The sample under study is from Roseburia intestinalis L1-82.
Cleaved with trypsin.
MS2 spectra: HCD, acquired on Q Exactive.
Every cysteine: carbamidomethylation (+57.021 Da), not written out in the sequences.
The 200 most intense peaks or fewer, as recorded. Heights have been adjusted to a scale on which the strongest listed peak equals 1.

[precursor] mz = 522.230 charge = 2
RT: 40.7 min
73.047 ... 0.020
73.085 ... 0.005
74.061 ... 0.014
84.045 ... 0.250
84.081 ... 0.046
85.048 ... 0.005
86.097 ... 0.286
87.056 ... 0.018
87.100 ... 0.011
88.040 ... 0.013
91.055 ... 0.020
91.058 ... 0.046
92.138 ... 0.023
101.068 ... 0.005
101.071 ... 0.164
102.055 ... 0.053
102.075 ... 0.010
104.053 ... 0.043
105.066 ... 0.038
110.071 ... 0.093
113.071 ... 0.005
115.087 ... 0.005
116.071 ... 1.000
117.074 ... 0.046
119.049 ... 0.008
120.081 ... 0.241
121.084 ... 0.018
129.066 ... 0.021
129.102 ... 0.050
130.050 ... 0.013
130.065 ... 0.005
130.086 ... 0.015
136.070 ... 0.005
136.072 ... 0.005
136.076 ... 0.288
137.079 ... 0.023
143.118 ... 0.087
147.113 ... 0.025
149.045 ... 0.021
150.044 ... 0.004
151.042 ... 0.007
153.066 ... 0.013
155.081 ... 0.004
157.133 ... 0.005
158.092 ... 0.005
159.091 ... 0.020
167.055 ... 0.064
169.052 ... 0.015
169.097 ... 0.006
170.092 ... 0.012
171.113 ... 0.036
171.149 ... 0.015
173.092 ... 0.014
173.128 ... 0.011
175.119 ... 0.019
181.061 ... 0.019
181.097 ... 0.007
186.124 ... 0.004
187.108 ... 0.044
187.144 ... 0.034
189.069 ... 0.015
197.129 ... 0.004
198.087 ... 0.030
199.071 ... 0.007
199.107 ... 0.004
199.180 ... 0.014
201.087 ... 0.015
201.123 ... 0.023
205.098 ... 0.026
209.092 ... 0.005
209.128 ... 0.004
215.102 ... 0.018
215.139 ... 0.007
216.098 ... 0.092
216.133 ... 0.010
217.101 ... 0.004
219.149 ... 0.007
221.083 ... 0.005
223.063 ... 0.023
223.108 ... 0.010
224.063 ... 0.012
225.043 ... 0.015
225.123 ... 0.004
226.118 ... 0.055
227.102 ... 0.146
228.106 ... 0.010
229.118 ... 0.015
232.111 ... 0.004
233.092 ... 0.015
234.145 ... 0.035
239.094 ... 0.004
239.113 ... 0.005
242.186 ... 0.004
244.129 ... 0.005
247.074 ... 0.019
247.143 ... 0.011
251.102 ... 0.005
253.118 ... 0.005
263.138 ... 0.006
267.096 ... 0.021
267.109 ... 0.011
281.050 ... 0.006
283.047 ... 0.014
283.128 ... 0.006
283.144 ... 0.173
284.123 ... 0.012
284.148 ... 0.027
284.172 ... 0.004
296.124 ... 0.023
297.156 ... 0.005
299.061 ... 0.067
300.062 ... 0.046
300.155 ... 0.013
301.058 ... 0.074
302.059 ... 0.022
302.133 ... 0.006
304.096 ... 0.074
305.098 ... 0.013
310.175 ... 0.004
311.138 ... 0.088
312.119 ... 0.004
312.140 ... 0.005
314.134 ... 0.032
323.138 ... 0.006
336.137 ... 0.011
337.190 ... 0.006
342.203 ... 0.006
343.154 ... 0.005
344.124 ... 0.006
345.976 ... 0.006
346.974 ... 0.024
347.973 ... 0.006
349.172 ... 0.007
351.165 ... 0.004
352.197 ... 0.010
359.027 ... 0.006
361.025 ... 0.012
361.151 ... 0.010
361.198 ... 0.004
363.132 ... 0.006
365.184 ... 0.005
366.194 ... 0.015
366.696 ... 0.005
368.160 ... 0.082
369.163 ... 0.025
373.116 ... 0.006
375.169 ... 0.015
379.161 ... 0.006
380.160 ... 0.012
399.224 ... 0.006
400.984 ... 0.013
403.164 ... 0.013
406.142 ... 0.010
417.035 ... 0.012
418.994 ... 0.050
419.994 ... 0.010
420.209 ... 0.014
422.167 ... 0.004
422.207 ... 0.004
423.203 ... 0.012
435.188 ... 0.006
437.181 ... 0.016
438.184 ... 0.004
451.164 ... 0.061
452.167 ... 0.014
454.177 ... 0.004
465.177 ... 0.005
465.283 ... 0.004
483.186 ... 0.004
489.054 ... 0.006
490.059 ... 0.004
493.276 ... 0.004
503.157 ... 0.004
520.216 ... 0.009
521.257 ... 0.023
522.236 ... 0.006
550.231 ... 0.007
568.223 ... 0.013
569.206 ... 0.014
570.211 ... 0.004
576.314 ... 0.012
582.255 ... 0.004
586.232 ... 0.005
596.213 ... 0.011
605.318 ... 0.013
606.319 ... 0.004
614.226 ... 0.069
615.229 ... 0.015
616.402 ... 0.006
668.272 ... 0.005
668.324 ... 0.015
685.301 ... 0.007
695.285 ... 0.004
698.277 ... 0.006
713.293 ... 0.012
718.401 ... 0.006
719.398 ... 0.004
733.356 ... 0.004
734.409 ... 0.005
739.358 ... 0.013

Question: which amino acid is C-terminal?
It is proline (P).

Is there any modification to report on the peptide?
No.

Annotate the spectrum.
116.071 → y(1)+ +P
244.129 → y(2)+ +Q
311.138 → b(2)+ +YF
368.160 → b(3)+ +G
614.226 → b(5)+ +MD
713.293 → b(6)+ +V
226.118 → y(2)-H2O+
227.102 → y(2)-NH3+
314.134 → y(3)-NH3+
596.213 → b(5)-H2O+
695.285 → b(6)-H2O+
283.144 → a(2)+
586.232 → a(5)+
685.301 → a(6)+
169.097 → VS-H2O internal
187.108 → VS internal
189.069 → GM internal
198.087 → SQ-H2O internal
205.098 → FG internal
215.102 → DV internal
216.098 → SQ internal
247.074 → MD internal
284.123 → DVS-H2O internal
302.133 → DVS internal
304.096 → GMD internal
336.137 → FGM internal
403.164 → GMDV internal
451.164 → FGMD internal
84.045 → immonium Q-NH3
88.040 → immonium D
101.071 → immonium Q
104.053 → immonium M
120.081 → immonium F
136.076 → immonium Y
85.048 → immonium Q-NH3 isotope
102.075 → immonium Q isotope
117.074 → y(1)+ isotope
121.084 → immonium F isotope
137.079 → immonium Y isotope
217.101 → SQ internal isotope
228.106 → y(2)-NH3+ isotope
284.148 → a(2)+ isotope
305.098 → GMD internal isotope
312.140 → b(2)+ isotope
369.163 → b(3)+ isotope
452.167 → FGMD internal isotope
615.229 → b(5)+ isotope

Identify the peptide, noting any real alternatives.
1. YFGMDVSQP [0.95]

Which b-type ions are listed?
b2, b3, b5 and b6.

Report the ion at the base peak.
What appears at m/z 116.071 is y(1)+, namely the last residue (P), charge 1+.

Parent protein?
ABC transporter, substrate-binding protein, family 3 (RIL182_00217, C7GCP2), residues 276 to 284.

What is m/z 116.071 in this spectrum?
m/z 116.071 corresponds to y(1)+, i.e. the last residue (P), charge 1+.